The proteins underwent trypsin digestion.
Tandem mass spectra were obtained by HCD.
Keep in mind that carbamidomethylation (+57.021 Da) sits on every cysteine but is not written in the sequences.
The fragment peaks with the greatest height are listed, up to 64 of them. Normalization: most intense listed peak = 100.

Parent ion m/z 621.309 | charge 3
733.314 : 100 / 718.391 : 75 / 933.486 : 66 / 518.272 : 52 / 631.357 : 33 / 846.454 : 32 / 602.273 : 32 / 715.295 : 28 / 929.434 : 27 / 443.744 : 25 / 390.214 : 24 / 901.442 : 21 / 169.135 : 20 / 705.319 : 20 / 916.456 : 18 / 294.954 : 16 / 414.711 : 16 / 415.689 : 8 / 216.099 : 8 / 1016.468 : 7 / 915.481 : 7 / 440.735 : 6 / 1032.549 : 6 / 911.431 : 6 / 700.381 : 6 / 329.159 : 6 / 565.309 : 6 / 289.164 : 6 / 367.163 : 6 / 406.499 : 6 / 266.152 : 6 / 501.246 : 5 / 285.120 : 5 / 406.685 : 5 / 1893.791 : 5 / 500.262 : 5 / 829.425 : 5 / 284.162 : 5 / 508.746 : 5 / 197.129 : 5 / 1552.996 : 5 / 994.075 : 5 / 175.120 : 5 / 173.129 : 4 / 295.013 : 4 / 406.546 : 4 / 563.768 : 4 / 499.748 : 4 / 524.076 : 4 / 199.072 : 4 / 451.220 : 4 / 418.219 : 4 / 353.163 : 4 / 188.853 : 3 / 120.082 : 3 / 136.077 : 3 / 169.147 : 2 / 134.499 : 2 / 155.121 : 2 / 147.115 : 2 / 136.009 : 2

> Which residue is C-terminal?
Arginine, R.

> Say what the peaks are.
169.135 [int. PV-CO] | 175.120 [y_1] | 197.129 [int. PV] | 216.099 [int. SQ] | 266.152 [int. PVS-H2O] | 284.162 [int. PVS] | 289.164 [y_2] | 367.163 [b_5^2] | 390.214 [y_3] | 406.685 [b_6-H2O^2] | 415.689 [b_6^2] | 500.262 [y_4-H2O] | 501.246 [y_4-NH3] | 508.746 [b_8^2] | 518.272 [y_4] | 563.768 [b_9-H2O^2] | 565.309 [y_10^2] | 631.357 [y_5] | 700.381 [y_6-H2O] | 705.319 [a_5] | 715.295 [b_5-H2O] | 718.391 [y_6] | 733.314 [b_5] | 829.425 [y_7-NH3] | 846.454 [y_7] | 901.442 [a_7] | 911.431 [b_7-H2O] | 915.481 [y_8-H2O] | 916.456 [y_8-NH3] | 929.434 [b_7] | 933.486 [y_8] | 1016.468 [b_8] | 1032.549 [y_9]

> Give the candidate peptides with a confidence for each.
RWENM[+15.9949]PVSQSLQTNR [very likely, 95%]

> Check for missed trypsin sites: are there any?
Yes, 1; the enzyme did not cut after R1.

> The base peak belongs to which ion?
m/z 733.314: b_5, the first 5 residues (RWENM), charge 1+.

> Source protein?
Vacuolar protein-sorting-associated protein 36 (VPS36, Q86VN1), residues 130 to 144.